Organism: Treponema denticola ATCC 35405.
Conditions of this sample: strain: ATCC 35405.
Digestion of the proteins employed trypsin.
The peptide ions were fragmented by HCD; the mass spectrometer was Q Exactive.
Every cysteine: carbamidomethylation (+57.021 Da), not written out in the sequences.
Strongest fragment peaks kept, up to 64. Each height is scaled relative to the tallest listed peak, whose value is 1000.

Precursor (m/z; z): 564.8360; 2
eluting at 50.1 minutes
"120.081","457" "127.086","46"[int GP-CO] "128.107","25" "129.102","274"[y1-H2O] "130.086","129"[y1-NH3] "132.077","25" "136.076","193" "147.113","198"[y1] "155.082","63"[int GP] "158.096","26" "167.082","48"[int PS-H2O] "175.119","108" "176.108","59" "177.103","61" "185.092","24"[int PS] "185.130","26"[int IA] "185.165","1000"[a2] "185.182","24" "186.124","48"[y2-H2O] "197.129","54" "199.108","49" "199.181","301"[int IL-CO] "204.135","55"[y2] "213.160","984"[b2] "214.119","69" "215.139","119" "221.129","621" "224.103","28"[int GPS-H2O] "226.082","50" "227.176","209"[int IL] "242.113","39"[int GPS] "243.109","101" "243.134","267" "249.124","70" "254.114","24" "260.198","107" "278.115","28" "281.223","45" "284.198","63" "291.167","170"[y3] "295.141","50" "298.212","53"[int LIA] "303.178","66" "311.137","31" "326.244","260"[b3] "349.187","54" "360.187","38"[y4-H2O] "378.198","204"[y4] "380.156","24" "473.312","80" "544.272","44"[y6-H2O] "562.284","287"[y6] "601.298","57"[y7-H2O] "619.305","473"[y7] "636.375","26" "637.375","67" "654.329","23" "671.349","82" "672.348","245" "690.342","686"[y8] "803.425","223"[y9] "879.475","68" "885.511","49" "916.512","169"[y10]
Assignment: VILIAGPSSSGK
Reliability: almost certain, 99%
Molecular formula: C50H89N13O16
Calculated monoisotopic mass: 1127.6550 Da
Mass error: +2.1 ppm
Share of listed intensity explained: 64%
Protein match: Phosphoribulokinase/uridine kinase family protein (TDE_2289, Q73KC9)
Location: 286-297
Organism: Treponema denticola
Order not fixed by the main ion series: V1-I2, P7-S8